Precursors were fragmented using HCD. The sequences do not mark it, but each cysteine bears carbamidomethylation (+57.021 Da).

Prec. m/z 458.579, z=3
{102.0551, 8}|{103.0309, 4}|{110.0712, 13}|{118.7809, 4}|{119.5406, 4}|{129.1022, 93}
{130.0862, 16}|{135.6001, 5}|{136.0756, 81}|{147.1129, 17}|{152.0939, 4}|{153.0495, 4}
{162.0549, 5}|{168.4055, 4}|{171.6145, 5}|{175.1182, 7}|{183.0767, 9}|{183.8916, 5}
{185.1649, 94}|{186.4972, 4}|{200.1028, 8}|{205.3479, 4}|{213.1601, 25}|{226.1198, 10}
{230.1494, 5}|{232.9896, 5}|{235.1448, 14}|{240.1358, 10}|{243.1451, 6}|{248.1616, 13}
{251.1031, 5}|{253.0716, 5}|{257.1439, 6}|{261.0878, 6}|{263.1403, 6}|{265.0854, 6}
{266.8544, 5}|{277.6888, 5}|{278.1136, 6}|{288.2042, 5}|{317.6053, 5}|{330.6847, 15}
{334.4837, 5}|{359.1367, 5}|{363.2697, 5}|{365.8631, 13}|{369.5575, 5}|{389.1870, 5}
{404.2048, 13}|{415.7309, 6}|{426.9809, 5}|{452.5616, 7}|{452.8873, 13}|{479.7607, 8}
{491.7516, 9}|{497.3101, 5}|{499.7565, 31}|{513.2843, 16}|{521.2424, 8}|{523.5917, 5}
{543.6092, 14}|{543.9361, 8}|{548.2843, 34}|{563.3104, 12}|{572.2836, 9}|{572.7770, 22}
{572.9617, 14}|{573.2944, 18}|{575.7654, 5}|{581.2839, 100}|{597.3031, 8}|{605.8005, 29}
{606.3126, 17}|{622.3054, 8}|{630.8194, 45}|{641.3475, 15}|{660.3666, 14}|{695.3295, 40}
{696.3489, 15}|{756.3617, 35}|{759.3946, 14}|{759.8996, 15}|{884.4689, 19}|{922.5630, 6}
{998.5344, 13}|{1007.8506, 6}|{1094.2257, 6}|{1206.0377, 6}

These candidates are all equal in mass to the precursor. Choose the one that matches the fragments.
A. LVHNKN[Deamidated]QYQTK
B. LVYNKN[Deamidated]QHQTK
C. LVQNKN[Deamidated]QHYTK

B, namely LVYNKN[Deamidated]QHQTK. The b and y ions that match come to 6 for A, 11 for B and 6 for C.

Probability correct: 0.90
Runners-up: LVYNKNQ[Deamidated]HQTK (0.10)
Ion assignments for the leading candidate: {"Imm-H": 110.07, "y1-H2O": 129.10, "y1-NH3": 130.09, "Imm-Y": 136.08, "y1": 147.11, "a2": 185.16, "b2": 213.16, "y2-H2O": 230.15, "int(VY-CO)": 235.14, "int(NK)": 243.15, "y2": 248.16, "y4++": 257.14, "int(VY)": 263.14, "int(YN)": 278.11, "b8++": 499.76, "y4": 513.28, "y9-H2O++": 572.28, "y9-NH3++": 572.78, "y9++": 581.28, "b10-NH3++": 605.80, "y10-NH3++": 622.31, "y10++": 630.82, "y5": 641.35, "y6": 756.36, "y7": 884.47}